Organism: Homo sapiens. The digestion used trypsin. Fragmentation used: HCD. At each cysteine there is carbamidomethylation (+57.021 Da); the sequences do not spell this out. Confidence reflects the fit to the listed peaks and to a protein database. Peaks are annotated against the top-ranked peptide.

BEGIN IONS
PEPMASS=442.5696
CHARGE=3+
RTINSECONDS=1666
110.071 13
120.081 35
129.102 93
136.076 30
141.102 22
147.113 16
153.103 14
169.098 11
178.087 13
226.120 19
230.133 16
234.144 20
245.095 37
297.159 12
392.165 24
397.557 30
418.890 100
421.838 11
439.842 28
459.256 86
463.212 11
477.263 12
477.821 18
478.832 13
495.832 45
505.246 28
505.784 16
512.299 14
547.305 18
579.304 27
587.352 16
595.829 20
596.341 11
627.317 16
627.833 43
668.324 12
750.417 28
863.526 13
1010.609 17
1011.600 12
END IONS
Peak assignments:
Imm-F: 120.08
y1-H2O: 129.10
Imm-Y: 136.08
a2: 141.10
y1: 147.11
b2: 169.10
y4++: 230.13
y2: 234.14
int. PM[+15.9949]F: 392.17
y10+++: 418.89
y4: 459.26
int. PM[+15.9949]FI: 505.25
y8++: 505.78
y9-CH4SO++: 547.31
y9++: 579.30
y5: 587.35
y10-CH4SO++: 595.83
y10++: 627.83
y6: 750.42
Ranking:
1. APM[+15.9949]FIYKPQSK | 0.99
Modifications: oxidation on M3; Formula: C62H96N14O16S; From protein: Myotilin (MYOT, Q9UBF9); Species: Homo sapiens; Order not fixed by the main ion series: F4-I5, P8-Q9